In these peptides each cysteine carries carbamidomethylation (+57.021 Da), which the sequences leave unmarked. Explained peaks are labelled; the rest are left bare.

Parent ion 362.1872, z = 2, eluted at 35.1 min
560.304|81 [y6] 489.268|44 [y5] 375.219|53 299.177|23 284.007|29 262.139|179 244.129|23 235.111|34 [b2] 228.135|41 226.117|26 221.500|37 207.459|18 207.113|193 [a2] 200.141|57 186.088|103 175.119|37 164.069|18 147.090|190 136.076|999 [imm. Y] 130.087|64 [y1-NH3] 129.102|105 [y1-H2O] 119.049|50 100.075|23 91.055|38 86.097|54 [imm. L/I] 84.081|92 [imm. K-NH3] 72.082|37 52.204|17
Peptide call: YALGDGK (confidence 80%)
Precursor neutral mass: 722.360 Da

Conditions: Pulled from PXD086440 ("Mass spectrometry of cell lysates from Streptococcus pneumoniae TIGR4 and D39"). The study's record names Streptococcus pneumoniae TIGR4 and Streptococcus pneumoniae D39. Digestion was done with trypsin. The instrument was Q Exactive HF.